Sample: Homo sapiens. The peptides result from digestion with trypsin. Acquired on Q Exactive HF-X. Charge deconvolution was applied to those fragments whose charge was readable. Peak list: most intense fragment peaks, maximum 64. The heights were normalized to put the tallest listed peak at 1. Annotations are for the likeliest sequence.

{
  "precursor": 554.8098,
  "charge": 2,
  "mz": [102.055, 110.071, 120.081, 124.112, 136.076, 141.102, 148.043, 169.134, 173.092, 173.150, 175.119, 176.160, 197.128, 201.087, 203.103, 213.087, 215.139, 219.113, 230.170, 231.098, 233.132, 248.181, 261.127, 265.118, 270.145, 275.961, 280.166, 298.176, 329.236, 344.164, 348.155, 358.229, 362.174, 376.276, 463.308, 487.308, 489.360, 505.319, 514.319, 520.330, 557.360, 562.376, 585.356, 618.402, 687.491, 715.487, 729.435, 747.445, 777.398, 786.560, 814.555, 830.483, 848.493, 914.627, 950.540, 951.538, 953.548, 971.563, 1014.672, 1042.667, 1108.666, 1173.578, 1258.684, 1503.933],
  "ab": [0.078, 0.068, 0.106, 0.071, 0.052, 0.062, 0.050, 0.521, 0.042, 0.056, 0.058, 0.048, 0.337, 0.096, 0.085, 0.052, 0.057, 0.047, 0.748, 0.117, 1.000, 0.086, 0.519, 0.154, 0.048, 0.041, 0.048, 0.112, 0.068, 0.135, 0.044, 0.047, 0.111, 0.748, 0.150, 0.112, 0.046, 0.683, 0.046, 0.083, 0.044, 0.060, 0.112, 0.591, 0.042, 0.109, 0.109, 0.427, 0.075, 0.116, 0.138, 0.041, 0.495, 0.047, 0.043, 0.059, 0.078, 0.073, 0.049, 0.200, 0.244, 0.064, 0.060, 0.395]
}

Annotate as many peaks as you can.
a2+ 233.13
intact tag 230.17
y1+ 376.28
y2+ 505.32
y3+ 618.40
b2+ 261.13
y5+ 848.49
y4+ 747.45
b2-CH4SO+ 197.13
b3-H2O+ 344.16
int TE 231.10
b3-CH4SO+ 298.18
y2-H2O+ 487.31
b3+ 362.17
y4-H2O+ 729.44
int TE-CO 203.10
Imm-E 102.06
int LT 215.14
int TE-H2O 213.09
y5-H2O+ 830.48

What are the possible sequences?
M[Oxidation]LTELEK[TMT6plex] 0.99

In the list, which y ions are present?
y1, y2, y3, y4 and y5.

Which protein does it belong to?
Protein S100-A8 (S100A8, P05109), residues 1 to 7.